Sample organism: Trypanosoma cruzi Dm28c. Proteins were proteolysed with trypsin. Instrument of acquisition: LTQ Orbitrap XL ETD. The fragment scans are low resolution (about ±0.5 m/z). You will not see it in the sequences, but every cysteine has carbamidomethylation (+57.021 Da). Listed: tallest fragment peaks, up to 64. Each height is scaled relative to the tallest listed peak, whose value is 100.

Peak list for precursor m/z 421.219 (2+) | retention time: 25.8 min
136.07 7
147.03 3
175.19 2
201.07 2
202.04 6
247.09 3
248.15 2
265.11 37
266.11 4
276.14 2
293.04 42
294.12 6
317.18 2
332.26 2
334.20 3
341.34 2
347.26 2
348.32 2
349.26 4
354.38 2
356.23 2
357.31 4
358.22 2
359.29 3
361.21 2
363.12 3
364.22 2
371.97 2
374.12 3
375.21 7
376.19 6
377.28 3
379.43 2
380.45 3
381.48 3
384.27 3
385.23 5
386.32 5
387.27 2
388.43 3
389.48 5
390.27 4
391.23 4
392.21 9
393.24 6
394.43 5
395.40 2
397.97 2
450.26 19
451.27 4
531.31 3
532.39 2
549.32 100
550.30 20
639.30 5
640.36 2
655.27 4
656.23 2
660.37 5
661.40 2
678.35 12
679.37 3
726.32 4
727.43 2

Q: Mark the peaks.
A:
147.03 y1
248.15 y2
349.26 y3
450.26 y4
549.32 y5
678.35 y6
293.04 b2
392.21 b3
531.31 y5-H2O
660.37 y6-H2O
374.12 b3-H2O
265.11 a2
451.27 y4 M+1
550.30 y5 M+1
679.37 y6 M+1

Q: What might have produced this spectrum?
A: YEVTTTK (prob. 0.99)

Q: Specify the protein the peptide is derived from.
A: Glyceraldehyde-3-phosphate dehydrogenase, glycosomal (P22513), residues 61 to 67; number of other genes with the same peptide: 3.

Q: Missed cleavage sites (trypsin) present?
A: Zero missed sites.

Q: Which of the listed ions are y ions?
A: y1, y2, y3, y4, y5 and y6.